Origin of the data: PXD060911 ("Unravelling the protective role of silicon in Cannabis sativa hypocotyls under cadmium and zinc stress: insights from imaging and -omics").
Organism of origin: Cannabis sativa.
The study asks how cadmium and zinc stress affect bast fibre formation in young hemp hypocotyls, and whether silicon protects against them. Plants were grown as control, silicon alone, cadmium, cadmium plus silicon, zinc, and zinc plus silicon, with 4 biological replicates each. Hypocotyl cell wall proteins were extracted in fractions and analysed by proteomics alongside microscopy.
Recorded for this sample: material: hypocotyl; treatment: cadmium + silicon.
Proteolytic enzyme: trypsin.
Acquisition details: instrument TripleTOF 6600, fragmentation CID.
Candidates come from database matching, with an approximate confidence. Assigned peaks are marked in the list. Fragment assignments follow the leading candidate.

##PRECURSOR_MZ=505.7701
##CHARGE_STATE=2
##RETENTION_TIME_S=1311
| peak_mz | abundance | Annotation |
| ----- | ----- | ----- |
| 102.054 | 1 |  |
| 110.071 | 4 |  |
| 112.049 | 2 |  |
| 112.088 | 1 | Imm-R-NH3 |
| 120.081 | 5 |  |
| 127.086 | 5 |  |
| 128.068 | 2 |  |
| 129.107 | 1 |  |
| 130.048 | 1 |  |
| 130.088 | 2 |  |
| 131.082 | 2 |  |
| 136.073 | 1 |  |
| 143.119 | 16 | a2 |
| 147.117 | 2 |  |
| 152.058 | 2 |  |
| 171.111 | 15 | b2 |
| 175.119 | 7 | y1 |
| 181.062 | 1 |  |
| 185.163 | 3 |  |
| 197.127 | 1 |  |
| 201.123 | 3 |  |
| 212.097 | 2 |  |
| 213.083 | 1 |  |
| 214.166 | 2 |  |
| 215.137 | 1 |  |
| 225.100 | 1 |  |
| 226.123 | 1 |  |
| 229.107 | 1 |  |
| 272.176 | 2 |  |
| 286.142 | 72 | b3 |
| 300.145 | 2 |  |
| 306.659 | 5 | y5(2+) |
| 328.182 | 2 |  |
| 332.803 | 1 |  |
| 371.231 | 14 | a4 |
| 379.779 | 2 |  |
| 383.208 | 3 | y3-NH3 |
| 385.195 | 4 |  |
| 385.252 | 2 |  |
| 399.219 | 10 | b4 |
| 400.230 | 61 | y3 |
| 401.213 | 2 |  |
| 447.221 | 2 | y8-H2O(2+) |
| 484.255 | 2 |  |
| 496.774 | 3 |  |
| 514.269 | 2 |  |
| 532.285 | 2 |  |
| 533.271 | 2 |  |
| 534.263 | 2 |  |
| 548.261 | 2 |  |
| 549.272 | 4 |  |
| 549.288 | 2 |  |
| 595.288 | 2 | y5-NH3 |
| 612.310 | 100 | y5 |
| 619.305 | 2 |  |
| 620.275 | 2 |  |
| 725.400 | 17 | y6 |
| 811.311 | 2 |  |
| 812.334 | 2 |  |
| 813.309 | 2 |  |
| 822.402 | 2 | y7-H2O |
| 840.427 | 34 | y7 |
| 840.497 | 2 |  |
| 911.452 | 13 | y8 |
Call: VADLPDPQR
Estimated confidence: 99%
Elemental formula: C43H71N13O15
Intensity explained: 81%
Bond coverage: 6 of 8
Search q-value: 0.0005
Observed mass: 1009.526 Da
Residues the ladder does not order: P5-D6, P7-Q8